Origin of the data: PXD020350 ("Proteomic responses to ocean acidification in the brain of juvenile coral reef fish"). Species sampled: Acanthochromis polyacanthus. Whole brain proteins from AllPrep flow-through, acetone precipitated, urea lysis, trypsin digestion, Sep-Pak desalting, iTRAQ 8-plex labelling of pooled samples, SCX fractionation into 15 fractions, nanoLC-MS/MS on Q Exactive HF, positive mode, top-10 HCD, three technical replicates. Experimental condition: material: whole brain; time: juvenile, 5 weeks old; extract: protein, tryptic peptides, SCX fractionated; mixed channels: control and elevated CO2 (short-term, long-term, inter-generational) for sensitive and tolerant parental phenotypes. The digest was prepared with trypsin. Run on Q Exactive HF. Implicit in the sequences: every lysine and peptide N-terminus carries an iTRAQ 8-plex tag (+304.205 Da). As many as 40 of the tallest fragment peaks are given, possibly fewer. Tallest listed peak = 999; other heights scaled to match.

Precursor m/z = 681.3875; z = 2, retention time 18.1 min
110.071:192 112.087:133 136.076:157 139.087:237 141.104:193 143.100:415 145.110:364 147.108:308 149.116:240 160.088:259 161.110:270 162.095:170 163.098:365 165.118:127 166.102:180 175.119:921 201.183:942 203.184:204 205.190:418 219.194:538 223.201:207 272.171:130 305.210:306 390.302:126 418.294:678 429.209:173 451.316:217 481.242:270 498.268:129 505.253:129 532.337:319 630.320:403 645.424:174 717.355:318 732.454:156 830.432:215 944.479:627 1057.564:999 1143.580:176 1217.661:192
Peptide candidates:
1. LNLSPSPSSR (prob. 0.99)
Molecular formula: C51[13C]7H100N17[15N]O19
Calculated monoisotopic mass: 1360.7617 Da
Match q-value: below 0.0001
Protein match: Lamin B1 (A0A3Q1GBL5)
Order not shown by the fragments: P5-S9
Ion assignments: 112.09 R-NH3 immonium, 175.12 y_1, 305.21 tag ion, 390.30 a_1, 418.29 b_1, 429.21 y_4-NH3, 532.34 b_2, 630.32 y_6, 645.42 b_3, 717.36 y_7, 732.45 b_4, 830.43 y_8, 944.48 y_9